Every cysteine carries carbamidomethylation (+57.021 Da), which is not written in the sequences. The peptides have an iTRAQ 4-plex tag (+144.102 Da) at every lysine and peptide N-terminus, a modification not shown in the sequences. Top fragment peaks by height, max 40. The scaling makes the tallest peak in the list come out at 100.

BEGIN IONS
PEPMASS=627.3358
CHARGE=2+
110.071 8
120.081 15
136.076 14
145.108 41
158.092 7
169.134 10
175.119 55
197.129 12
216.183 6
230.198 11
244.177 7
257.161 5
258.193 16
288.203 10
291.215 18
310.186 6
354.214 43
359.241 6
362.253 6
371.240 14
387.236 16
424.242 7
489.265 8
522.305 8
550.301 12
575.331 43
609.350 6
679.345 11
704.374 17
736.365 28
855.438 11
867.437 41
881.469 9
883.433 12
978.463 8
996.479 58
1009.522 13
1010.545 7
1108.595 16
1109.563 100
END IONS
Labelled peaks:
120.081	Imm-F
136.076	Imm-Y
145.108	cleaved tag
158.092	y1-NH3+
169.134	int PV-CO
175.119	y1+
197.129	int PV
230.198	a1+
257.161	y2-NH3+
258.193	b1+
354.214	y3-NH3+
359.241	a2+
371.240	y3+
387.236	b2+
522.305	a3+
550.301	b3+
575.331	y5+
679.345	b4+
704.374	y6+
736.365	b5+
855.438	a6+
867.437	y7+
883.433	b6+
978.463	y8-H2O+
996.479	y8+
Proposed peptide: LEYEGFPVR, confident
PTMs: only the fixed ones
Formula: C56[13C]3H88N13[15N]O16
Monoisotopic mass: 1252.6574 Da
Mass error: -0.3 ppm
Explained intensity: 69%
Bonds covered: 7 of 8
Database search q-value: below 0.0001
From protein: Cilia- and flagella-associated protein 161 (Cfap161, Q6P8Y0)
Organism: Mus musculus
Stretches of unproven order: P7-V8

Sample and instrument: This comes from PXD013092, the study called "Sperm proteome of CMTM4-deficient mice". Sample origin: Mus musculus. Cmtm4 knockout mice made by CRISPR-Cas9 show male infertility. Sperm proteins from pooled knockout and wild-type mice were compared by iTRAQ-labelled quantitative proteomics. Proteins were subjected to digestion with trypsin. The mass spectrometer was Q Exactive.